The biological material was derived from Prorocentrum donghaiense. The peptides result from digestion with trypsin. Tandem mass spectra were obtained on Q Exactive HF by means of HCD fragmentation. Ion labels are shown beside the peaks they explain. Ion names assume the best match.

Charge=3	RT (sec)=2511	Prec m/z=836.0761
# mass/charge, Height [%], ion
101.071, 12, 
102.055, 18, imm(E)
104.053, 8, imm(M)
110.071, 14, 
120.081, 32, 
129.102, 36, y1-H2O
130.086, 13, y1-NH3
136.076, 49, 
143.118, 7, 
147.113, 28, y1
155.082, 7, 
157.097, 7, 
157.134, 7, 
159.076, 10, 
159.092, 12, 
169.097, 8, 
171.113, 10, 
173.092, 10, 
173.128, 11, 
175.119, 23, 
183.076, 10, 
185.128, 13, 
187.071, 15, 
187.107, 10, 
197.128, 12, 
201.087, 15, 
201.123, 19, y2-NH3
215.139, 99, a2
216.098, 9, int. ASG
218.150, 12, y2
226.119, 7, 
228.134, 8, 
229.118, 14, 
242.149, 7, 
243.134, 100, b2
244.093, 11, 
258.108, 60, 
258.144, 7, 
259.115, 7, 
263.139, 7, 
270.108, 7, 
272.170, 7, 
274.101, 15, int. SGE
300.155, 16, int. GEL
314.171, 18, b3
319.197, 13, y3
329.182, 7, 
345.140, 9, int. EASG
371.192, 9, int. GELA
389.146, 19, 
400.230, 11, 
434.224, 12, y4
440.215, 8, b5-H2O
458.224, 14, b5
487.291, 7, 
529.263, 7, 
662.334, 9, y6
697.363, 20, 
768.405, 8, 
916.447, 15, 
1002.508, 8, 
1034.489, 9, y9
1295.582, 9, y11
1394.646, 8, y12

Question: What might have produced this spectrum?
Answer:
#1 LEASGELAVEIVNM[Oxidation]KEDLDDTAK: 0.99

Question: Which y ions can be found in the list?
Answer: y1, y2, y3, y4, y6, y9, y11 and y12.

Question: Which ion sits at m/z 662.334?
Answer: The peak at m/z 662.334 is y6: the last 6 residues (LDDTAK), charge 1+.